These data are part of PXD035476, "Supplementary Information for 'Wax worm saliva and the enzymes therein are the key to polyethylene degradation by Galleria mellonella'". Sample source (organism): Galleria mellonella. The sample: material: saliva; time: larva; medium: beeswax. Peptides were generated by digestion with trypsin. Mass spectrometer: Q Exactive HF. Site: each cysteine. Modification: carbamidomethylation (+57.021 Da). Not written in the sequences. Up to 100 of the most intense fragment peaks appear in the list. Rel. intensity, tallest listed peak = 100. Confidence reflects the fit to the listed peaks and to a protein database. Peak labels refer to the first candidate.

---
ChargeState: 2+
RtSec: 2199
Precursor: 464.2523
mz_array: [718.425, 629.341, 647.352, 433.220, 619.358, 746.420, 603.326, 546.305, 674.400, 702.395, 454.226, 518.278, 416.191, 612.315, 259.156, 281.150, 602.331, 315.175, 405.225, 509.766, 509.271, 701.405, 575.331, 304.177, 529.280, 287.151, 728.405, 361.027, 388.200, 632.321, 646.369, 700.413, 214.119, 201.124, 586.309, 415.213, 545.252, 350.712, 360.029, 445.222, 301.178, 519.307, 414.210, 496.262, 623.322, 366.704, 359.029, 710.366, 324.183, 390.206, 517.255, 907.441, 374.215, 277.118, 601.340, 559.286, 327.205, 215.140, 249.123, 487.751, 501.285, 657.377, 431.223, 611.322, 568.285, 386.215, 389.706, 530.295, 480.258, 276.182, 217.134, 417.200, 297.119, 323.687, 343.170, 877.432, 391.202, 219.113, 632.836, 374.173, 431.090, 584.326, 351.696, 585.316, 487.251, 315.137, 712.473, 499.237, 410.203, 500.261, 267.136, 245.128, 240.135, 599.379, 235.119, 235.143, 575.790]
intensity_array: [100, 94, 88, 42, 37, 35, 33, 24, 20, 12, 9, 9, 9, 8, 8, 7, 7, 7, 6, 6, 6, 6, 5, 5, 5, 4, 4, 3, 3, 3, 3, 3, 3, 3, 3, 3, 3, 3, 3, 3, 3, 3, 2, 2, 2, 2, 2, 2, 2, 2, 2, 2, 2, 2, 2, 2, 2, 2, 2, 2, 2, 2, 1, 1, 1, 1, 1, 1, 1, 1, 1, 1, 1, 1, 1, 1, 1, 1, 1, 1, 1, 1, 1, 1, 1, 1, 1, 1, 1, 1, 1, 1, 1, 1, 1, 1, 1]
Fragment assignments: y2 +VY 281.150, b2 +RF 304.177, b3 +E 433.220, b4 +L 546.305, b5 +T 647.352, b5++ 324.183, b6 +V 746.420, b2-NH3 287.151, b3-H2O 415.213, b3-NH3 416.191, b4-NH3 529.280, b5-H2O 629.341, b5-H2O++ 315.175, b6-H2O 728.405, a2 276.182, a3 405.225, a5 619.358, a6 718.425, internal TV 201.124, internal LT 215.140, internal FE-CO 249.123, internal FE 277.118, internal FEL 390.206
Possible peptides: {"RFELTVY": "90%"}
Molecular formula: C44H66N10O12
Error: +4.2 ppm
Explained intensity: 67%
Bonds covered: 5 of 6
Species: Galleria mellonella
Precursor neutral mass: 926.490 Da
Peptide ends: one end was not made by the enzyme
Residues whose order the peaks leave open: R1-F2